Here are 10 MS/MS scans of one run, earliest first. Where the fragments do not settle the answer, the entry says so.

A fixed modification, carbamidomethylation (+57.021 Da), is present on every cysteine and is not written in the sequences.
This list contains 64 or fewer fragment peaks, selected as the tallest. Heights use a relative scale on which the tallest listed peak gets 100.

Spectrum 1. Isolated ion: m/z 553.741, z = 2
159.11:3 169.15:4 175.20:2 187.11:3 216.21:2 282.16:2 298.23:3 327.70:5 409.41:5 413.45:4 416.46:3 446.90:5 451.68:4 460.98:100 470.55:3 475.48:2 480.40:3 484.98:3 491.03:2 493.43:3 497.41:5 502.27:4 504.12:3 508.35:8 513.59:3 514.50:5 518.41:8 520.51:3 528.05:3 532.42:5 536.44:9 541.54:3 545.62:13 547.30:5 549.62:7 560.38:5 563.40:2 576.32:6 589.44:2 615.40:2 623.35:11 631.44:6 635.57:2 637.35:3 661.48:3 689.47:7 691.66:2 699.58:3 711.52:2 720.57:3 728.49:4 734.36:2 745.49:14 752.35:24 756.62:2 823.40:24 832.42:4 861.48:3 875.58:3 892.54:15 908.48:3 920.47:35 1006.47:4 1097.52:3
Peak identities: 159.11 -> a2, 169.15 -> b2-H2O, 175.20 -> y1, 187.11 -> b2, 460.98 -> y8(2+), 508.35 -> y4, 545.62 -> p-NH3(2+), 623.35 -> y5, 734.36 -> y6-H2O, 752.35 -> y6, 823.40 -> y7, 920.47 -> y8
Peptide: GEPAEDGFER
Match confidence: 98%
Bond coverage: 6 of 9

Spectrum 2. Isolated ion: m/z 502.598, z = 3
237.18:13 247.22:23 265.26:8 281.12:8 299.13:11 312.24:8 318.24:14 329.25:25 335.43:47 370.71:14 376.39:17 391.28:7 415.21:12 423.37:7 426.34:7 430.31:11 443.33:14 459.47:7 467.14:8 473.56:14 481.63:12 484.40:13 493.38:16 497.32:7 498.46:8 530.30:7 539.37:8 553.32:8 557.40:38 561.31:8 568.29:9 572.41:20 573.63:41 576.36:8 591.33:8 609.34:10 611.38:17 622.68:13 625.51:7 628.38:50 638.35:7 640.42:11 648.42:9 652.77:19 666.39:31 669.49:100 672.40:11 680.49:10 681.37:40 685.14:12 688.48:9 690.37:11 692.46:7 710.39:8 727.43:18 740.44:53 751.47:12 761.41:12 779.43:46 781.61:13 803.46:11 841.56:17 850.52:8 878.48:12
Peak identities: no ion series assigned
Peptide: unidentified

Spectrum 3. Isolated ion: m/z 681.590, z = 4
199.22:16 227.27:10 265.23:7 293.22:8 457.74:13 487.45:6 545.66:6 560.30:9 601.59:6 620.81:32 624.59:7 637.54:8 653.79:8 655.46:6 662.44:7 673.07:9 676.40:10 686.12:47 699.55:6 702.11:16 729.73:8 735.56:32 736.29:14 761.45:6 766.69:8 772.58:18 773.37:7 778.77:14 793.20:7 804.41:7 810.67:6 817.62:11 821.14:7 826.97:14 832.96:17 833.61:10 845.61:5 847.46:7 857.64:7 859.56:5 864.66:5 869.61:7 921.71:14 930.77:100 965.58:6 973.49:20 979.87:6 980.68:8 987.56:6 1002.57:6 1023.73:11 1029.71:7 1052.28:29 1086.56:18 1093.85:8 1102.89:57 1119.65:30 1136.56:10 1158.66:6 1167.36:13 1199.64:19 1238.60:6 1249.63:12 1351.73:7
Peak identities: no ion series assigned
Peptide: no peptide assigned

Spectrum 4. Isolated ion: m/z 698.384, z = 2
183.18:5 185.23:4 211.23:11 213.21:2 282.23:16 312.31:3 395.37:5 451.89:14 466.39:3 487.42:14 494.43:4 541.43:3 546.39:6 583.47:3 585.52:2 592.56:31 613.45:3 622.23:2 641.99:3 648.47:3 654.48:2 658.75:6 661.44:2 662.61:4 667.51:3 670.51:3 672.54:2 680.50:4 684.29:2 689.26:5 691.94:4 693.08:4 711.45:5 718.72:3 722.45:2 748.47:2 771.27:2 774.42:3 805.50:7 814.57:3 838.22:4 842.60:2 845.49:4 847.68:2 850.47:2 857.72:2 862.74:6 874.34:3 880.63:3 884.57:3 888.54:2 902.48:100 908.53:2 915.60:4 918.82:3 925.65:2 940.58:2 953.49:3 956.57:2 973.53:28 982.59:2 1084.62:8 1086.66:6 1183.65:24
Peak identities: 185.23 -> a2, 213.21 -> b2, 282.23 -> a3, 395.37 -> a4, 451.89 -> y10(2+), 466.39 -> a5, 487.42 -> y11(2+), 494.43 -> b5, 546.39 -> y6, 592.56 -> y13(2+), 648.47 -> b7, 661.44 -> y7, 748.47 -> y8, 805.50 -> y9, 850.47 -> b9, 884.57 -> y10-H2O, 902.48 -> y10, 956.57 -> y11-NH3, 973.53 -> y11, 1086.66 -> y12, 1183.65 -> y13
Peptide: LVPLAPGSDAGGSVR
Match confidence: 99%
Bond coverage: 8 of 14

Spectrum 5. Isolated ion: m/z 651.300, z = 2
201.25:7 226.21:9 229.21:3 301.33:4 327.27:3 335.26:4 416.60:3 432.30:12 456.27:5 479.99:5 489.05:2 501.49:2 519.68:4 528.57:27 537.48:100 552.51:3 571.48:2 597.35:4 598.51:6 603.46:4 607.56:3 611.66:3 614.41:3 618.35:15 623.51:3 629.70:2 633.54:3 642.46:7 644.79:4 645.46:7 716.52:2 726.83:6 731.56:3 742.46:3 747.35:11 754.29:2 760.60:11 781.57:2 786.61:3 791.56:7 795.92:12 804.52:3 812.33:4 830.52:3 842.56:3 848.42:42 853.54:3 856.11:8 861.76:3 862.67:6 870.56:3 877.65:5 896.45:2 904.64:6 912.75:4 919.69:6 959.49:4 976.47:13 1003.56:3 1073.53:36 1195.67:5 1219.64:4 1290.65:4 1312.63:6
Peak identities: 201.25 -> a2, 229.21 -> b2, 335.26 -> y2, 432.30 -> y3, 528.57 -> y8-H2O(2+), 537.48 -> y8(2+), 618.35 -> y4, 642.46 -> p-H2O(2+), 747.35 -> y5, 848.42 -> y6, 870.56 -> b7, 959.49 -> y7-NH3, 976.47 -> y7, 1073.53 -> y8
Peptide: DIPQTEWPCR
Match confidence: 95%
Bond coverage: 7 of 9

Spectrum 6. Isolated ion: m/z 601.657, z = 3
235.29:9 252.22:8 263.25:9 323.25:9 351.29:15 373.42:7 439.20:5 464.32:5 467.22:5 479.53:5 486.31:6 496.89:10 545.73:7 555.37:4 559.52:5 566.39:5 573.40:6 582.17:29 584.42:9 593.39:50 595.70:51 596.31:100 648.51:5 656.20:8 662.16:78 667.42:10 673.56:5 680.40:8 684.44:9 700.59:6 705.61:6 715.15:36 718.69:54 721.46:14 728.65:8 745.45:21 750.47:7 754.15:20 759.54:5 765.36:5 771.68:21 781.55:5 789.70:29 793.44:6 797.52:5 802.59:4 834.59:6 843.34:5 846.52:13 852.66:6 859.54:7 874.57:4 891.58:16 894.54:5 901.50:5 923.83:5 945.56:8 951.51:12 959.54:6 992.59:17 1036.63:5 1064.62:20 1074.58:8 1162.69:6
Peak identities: 351.29 -> b4-NH3, 464.32 -> b5-NH3, 496.89 -> y9(2+), 582.17 -> y11(2+), 593.39 -> y5, 595.70 -> p-H2O(3+), 662.16 -> y12(2+), 680.40 -> b7-H2O, 718.69 -> y13(2+), 721.46 -> y6, 754.15 -> y14(2+), 789.70 -> y15(2+), 793.44 -> b8-H2O, 834.59 -> y7, 874.57 -> y8-NH3, 891.58 -> y8, 894.54 -> b9-H2O, 951.51 -> b10-H2O, 992.59 -> y9, 1064.62 -> b11-H2O, 1162.69 -> y11
Peptide: QPAALCGLTGLKPTYGR
Match confidence: 99%
Bond coverage: 10 of 16

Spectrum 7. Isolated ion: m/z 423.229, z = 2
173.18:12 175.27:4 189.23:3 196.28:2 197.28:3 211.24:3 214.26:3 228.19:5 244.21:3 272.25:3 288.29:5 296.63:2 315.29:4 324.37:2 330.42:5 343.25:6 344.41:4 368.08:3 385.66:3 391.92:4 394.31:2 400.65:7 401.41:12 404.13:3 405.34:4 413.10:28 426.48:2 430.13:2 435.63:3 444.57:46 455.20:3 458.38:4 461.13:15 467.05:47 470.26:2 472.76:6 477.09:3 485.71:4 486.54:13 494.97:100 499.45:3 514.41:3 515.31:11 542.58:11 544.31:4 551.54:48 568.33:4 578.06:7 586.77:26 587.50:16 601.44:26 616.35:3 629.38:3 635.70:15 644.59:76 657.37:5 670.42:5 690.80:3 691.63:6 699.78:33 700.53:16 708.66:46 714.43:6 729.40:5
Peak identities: no ion series assigned
Peptide: no confident match

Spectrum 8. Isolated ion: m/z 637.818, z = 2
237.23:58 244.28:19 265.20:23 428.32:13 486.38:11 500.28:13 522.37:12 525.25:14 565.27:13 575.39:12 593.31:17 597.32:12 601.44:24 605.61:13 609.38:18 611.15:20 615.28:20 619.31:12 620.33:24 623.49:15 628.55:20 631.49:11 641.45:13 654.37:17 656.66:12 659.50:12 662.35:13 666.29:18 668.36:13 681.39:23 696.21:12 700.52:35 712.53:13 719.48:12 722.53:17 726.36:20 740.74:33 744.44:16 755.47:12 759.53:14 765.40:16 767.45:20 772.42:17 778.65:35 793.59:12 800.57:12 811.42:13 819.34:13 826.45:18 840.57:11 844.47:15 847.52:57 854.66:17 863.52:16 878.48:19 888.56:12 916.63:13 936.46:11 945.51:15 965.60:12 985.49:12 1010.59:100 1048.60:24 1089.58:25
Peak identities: 237.23 -> a2, 244.28 -> y2, 265.20 -> b2, 428.32 -> b3, 486.38 -> y4, 575.39 -> b4, 601.44 -> y5, 700.52 -> y6, 847.52 -> y7, 1010.59 -> y8
Peptide: TYYFVDELPK
Match confidence: 85%
Bond coverage: 6 of 9

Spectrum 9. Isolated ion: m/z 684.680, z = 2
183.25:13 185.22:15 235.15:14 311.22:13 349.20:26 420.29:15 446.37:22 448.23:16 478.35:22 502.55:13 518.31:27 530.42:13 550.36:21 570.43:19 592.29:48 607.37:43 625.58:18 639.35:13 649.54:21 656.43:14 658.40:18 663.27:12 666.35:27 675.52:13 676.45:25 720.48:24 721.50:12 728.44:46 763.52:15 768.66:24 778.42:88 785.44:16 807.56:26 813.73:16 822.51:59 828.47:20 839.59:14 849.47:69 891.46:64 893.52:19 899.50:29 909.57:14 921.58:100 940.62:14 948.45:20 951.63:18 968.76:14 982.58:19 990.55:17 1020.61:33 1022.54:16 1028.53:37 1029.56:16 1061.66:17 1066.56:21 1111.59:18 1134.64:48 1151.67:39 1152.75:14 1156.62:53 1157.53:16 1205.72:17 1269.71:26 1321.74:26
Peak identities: no ion series assigned
Peptide: none found

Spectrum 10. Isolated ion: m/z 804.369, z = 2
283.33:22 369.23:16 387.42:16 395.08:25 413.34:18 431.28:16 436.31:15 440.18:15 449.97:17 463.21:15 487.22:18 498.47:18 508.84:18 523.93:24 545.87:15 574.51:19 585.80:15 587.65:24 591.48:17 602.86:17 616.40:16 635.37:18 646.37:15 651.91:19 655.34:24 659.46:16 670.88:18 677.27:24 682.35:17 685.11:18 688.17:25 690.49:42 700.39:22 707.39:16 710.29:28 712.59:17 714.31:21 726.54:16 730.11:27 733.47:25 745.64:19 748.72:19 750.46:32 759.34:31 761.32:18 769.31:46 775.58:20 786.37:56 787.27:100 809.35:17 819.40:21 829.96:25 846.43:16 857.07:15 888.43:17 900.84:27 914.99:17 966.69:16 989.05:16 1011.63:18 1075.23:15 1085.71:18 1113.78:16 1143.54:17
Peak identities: no ion series assigned
Peptide: unknown

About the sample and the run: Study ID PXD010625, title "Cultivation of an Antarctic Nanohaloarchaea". Conditions of this sample: run type: fraction series; organism: Candidatus Nanohaloarchaeum antarcticus with Halorubrum lacusprofundi (enrichment co-culture); material: cells (whole cell protein extract); extract: SDS-PAGE gel slice, in-gel trypsin digest; fraction: gel slice 52-95 kDa. Digest: trypsin. Measurements were performed with Orbitrap Fusion Lumos as the instrument. Expect fragment mass errors of up to 0.5 m/z.